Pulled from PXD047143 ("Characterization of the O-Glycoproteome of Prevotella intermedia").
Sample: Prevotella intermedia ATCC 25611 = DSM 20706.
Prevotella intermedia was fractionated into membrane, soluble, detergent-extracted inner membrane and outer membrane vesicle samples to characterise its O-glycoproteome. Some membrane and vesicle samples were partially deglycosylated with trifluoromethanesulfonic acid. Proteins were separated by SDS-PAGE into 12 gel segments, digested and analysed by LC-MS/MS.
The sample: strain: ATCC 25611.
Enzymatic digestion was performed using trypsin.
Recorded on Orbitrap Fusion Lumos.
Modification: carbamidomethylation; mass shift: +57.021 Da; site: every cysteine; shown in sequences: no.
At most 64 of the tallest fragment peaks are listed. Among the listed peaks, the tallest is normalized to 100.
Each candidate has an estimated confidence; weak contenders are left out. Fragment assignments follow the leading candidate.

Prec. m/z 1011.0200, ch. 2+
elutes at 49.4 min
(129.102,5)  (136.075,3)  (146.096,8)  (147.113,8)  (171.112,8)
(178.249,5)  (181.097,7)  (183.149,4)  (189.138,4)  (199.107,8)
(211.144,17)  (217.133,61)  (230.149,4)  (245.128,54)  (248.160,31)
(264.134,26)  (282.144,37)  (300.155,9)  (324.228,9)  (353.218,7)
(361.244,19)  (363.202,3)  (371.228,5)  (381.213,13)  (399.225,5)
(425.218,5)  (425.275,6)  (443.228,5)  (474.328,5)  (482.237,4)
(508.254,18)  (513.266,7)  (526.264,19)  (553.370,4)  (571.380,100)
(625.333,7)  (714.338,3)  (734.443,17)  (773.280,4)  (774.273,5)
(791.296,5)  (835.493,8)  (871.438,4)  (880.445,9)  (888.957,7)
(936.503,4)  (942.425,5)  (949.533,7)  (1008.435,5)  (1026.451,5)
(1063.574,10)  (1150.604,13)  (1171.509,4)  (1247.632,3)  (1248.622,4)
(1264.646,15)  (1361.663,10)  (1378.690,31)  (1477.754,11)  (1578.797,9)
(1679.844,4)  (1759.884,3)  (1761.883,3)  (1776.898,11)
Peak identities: 147.113 = y1 | 248.160 = y2 | 361.244 = y3 | 474.328 = y4 | 571.380 = y5 | 734.443 = y6 | 835.493 = y7 | 949.533 = y8 | 1063.574 = y9 | 1150.604 = y10 | 1264.646 = y11 | 1378.690 = y12 | 1477.754 = y13 | 1578.797 = y14 | 1679.844 = y15 | 1776.898 = y16 | 888.957 = y16++ | 245.128 = b2 | 443.228 = b4 | 871.438 = b8 | 129.102 = y1-H2O | 230.149 = y2-H2O | 553.370 = y5-H2O | 1247.632 = y11-NH3 | 1361.663 = y12-NH3 | 1759.884 = y16-NH3 | 880.445 = y16-NH3++ | 425.218 = b4-H2O | 526.264 = b5-H2O | 625.333 = b6-H2O | 146.096 = a1 | 217.133 = a2 | 171.112 = internal PT-CO | 181.097 = internal PT-H2O | 183.149 = internal PL-CO | 199.107 = internal PT | 211.144 = internal PL | 282.144 = internal PTT-H2O | 300.155 = internal PTT | 324.228 = internal PLI | 399.225 = internal PTTV | 425.275 = internal PLIT | 513.266 = internal PTTVN | 136.075 = immonium Y
Candidate: [+26.0157]-FAPTTVNNSNNTYPLITK
How sure: 85%
Calculated mass: 2020.0266 Da
Mass error: -0.5 ppm
Bonds covered: 16 of 17
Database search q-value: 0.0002
Observed mass: 2020.025 Da